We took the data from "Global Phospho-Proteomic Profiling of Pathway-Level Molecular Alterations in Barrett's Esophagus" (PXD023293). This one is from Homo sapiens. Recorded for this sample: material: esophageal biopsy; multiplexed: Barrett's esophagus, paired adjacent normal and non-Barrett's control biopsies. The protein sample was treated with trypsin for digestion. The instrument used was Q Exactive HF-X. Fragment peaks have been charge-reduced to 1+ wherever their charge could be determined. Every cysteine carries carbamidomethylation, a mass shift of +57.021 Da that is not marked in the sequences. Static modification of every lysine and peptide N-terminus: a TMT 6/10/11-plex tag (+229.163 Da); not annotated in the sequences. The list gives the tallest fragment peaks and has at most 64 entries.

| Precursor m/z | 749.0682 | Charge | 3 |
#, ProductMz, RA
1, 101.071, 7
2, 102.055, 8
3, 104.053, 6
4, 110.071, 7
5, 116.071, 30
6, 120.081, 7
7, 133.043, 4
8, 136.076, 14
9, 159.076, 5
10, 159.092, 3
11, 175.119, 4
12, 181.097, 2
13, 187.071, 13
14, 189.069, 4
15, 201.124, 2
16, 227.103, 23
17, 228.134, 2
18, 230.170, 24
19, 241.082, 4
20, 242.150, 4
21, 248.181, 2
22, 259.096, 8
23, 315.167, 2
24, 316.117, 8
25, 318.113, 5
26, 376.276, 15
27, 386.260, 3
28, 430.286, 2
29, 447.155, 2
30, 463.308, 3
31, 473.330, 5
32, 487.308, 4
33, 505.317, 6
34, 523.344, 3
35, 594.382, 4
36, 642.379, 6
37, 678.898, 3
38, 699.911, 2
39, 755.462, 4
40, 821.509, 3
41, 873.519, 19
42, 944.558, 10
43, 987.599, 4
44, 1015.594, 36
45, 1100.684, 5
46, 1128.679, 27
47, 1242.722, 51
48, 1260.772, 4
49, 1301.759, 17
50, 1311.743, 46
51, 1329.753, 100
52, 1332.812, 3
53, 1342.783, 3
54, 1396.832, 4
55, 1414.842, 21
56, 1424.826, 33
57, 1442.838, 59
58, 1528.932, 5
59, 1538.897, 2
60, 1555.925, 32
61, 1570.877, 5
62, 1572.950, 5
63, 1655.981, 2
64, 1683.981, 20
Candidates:
#1 GNKDAAINSLLQMGEEP (99%)
PTMs: only the fixed ones; Chemical formula: C90[13C]8H163N23[15N]2O32S; Calculated mass: 2244.1826 Da; Mass error: +0.1 ppm; Share of listed intensity explained: 81%; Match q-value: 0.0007; Protein match: Toll-interacting protein (TOLLIP, Q9H0E2); Location: 258-274
Peak assignments: 101.07 [immonium Q]; 102.06 [immonium E]; 104.05 [immonium M]; 116.07 [y1]; 159.08 [int. DA-CO]; 187.07 [int. DA]; 189.07 [int. MG]; 201.12 [int. SL]; 227.10 [y2-H2O]; 228.13 [int. IN]; 230.17 [tag ion]; 242.15 [int. LQ]; 315.17 [int. INS]; 316.12 [int. GEE]; 318.11 [int. MGE]; 447.16 [int. MGEE]; 873.52 [b4]; 944.56 [b5]; 987.60 [a6]; 1015.59 [b6]; 1100.68 [a7]; 1128.68 [b7]; 1242.72 [b8]; 1301.76 [a9]; 1311.74 [b9-H2O]; 1329.75 [b9]; 1414.84 [a10]; 1424.83 [b10-H2O]; 1442.84 [b10]; 1538.90 [b11-NH3]; 1555.93 [b11]; 1655.98 [a12]; 1683.98 [b12]